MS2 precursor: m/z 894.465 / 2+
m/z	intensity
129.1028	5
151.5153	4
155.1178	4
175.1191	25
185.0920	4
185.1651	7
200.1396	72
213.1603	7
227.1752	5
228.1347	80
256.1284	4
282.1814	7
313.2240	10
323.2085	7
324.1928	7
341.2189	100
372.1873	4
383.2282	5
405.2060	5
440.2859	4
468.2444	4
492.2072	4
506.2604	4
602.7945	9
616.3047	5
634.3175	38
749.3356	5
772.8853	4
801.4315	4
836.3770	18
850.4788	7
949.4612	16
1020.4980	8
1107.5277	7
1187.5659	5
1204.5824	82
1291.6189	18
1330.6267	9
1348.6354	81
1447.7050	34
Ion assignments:
175.1191 y1 +R
405.2060 y3 +TE
506.2604 y4 +T
634.3175 y5 +Q
836.3770 y7 +SD
949.4612 y8 +L
1020.4980 y9 +A
1107.5277 y10 +S
1204.5824 y11 +P
602.7945 y11^2
1291.6189 y12 +S
1348.6354 y13 +G
1447.7050 y14 +V
228.1347 b2 +NL
341.2189 b3 +L
440.2859 b4 +V
616.3047 y5-H2O
1187.5659 y11-NH3
1330.6267 y13-H2O
323.2085 b3-H2O
324.1928 b3-NH3
200.1396 a2
313.2240 a3
185.0920 int(SP)
185.1651 int(LV-CO)
213.1603 int(LV)
227.1752 int(LL)
256.1284 int(PSA)
First choice: NLLVGSPSALSDQTTER (0.99)
Modifications: none; Formula: C74H126N22O29; Matched intensity: 92%; Backbone bonds with an ion: 13 of 16; Protein match: Aspartate dehydrogenase domain-containing protein (ASPDH, A6ND91); Protein's organism: Homo sapiens; Measured neutral mass: 1786.915 Da; Residues the ladder does not order: N1-L2, S11-D12, T15-E16

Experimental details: Species: Homo sapiens. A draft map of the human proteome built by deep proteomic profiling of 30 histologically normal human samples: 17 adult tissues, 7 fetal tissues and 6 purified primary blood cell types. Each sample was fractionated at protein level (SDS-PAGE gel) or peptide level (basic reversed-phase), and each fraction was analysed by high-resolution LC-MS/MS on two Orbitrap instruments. Conditions of this sample: clinical group: histologically normal; time: adult; material: kidney; extract: basic reversed-phase peptide fractionation; method: basic reversed-phase fractionation, LTQ Orbitrap Velos; fraction: 23. Fragmented using HCD.